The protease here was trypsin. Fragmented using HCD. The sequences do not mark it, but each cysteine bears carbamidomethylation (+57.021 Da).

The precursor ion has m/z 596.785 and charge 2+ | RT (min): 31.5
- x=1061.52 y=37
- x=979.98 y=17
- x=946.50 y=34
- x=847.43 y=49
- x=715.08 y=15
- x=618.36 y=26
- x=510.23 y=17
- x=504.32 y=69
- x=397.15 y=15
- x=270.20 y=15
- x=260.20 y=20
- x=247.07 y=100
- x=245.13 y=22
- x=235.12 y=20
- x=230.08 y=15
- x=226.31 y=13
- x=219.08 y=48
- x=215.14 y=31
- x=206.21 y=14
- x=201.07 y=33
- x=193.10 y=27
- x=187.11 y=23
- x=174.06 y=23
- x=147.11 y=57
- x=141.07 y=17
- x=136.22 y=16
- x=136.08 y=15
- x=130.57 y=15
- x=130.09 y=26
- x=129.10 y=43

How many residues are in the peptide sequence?
Residues: 10.

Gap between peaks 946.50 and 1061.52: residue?
The separation is 115.02, consistent with aspartate (D) at residue mass 115.03.

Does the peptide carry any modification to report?
No modification to report.

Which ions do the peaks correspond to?
247.07 is b2+, 504.32 is y4+, 147.11 is y1+, 847.43 is y7+, 219.08 is a2+, 129.10 is y1-H2O+, 1061.52 is y9+, 946.50 is y8+, 130.09 is y1-NH3+, 618.36 is y5+, 245.13 is int. PF, 260.20 is y2+, 230.08 is int. ND

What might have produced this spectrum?
MDVNDNPFIK
Probability correct: 99%

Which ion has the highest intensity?
Peak m/z 247.07 -> b2+: the first 2 residues (MD), charge 1+.